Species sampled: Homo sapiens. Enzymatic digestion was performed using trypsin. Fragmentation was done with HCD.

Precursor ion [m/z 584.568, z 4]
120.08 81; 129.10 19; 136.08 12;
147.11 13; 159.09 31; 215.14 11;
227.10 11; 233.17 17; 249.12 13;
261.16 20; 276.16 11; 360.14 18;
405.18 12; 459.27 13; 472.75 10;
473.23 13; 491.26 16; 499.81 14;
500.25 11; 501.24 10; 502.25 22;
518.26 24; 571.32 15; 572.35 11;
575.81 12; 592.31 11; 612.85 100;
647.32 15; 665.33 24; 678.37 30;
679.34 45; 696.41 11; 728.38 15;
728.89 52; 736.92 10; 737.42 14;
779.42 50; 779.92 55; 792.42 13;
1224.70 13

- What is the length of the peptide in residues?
  19 residues long.

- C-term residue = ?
  Lysine, symbol K.

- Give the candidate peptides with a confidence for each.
  1. QEFLFLTTMPEVRKLPEEK | almost certain

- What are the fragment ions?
  120.08 is F immonium; 129.10 is y1-18; 147.11 is y1; 215.14 is LT internal; 227.10 is PE internal; 233.17 is FL-28 internal; 261.16 is FL internal; 276.16 is y2; 405.18 is b3; 499.81 is y8^2; 500.25 is b4-18; 502.25 is y4; 518.26 is b4; 612.85 is y10^2; 647.32 is b5-18; 665.33 is b5; 678.37 is y11^2; 728.89 is y12^2; 779.42 is y13^2; 779.92 is y13^2 13C; 1224.70 is y10

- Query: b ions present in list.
  b3, b4 and b5.

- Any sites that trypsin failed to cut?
  2 altogether: after R13 and K14.

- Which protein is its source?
  Carbohydrate sulfotransferase 10 (CHST10, O43529), residues 39 to 57.

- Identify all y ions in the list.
  y1, y2, y4, y8, y10, y11, y12 and y13.